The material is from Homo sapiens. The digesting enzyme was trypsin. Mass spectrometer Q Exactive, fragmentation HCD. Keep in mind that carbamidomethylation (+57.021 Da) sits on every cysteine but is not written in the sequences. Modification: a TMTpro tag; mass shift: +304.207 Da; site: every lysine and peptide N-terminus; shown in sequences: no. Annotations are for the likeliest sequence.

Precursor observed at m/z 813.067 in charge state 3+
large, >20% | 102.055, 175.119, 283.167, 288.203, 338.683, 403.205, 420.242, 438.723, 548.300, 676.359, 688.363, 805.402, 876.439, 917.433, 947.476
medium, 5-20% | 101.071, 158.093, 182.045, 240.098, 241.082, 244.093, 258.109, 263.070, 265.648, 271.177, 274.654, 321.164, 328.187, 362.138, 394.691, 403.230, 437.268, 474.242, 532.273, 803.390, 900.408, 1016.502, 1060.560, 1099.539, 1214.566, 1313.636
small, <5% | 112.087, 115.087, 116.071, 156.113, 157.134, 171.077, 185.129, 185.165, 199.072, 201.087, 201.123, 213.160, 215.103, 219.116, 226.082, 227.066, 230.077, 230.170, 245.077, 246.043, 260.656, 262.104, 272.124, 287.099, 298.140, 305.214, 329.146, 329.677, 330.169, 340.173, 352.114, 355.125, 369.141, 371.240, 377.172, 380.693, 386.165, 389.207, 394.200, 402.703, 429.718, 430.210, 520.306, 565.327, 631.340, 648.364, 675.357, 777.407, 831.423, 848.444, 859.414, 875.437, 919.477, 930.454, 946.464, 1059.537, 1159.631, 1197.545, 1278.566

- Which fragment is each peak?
  175.119: y1 +R, 288.203: y2 +L, 403.230: y3 +D, 532.273: y4 +E, 631.340: y5 +V, 688.363: y6 +G, 803.390: y7 +D, 917.433: y8 +N, 1016.502: y9 +V, 1278.566: y11 +DM[Oxidation], 420.242: b1 +D, 548.300: b2 +Q, 676.359: b3 +Q, 805.402: b4 +E, 876.439: b5 +A, 947.476: b6 +A, 1060.560: b7 +L, 1159.631: b8 +V, 158.093: y1-NH3, 271.177: y2-NH3, 900.408: y8-NH3, 1099.539: y10-CH4SO, 1214.566: y11-CH4SO, 1313.636: y12-CH4SO, 859.414: b5-NH3, 930.454: b6-NH3, 520.306: a2, 648.364: a3, 777.407: a4, 848.444: a5, 919.477: a6, 157.134: internal-AL-CO, 185.129: internal-AL, 185.165: internal-LV-CO, 201.087: internal-EA, 213.160: internal-LV, 215.103: internal-VD, 227.066: internal-ED-H2O, 230.077: internal-ND, 240.098: internal-QE-H2O, 245.077: internal-ED, 258.109: internal-QE, 263.070: internal-DM[Oxidation], 272.124: internal-EAA, 287.099: internal-NDG, 328.187: internal-LVD, 329.146: internal-QEA, 362.138: internal-VDM[Oxidation], 386.165: internal-QQE, 101.071: imm. Q, 102.055: imm. E, 112.087: imm. R-NH3, 305.214: whole tag

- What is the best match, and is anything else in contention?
  DQQEAALVDM[Oxidation]VNDGVEDLR
Confidence: firm

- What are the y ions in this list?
  y1, y2, y3, y4, y5, y6, y7, y8, y9 and y11.

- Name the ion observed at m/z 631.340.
  Peak m/z 631.340 -> y5: the last 5 residues (VEDLR), charge 1+.

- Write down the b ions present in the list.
  b1, b2, b3, b4, b5, b6, b7 and b8.

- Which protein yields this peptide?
  Glutathione S-transferase P (GSTP1, P09211), residues 83 to 101.